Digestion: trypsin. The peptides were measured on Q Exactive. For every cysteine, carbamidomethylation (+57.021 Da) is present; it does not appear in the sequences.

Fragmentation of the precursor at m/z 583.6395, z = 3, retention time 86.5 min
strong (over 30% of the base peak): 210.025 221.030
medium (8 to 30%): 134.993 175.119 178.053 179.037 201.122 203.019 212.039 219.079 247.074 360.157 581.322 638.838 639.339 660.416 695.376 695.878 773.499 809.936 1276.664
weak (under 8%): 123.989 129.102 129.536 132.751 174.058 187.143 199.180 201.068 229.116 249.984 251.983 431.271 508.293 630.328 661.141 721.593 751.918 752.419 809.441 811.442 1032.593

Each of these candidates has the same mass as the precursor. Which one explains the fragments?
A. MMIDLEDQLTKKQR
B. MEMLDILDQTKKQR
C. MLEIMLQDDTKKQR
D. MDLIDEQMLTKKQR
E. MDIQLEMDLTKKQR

D, sequence MDLIDEQMLTKKQR.

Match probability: 99%
Peak identities:
| m/z | ion |
|---|---|
| 247.074 | b2 |
| 639.339 | y10++ M+1 |
| 638.838 | y10++ |
| 360.157 | b3 |
| 175.119 | y1 |
| 660.416 | y5 |
| 581.322 | y9++ |
| 219.079 | a2 |
| 1276.664 | y10 |
| 695.376 | y11++ |
| 773.499 | y6 |
| 431.271 | y3 |
| 752.419 | y12++ M+1 |
| 1032.593 | y8 |
| 630.328 | y10-NH3++ |
| 809.441 | y13++ |
| 508.293 | y8-NH3++ |
| 751.918 | y12++ |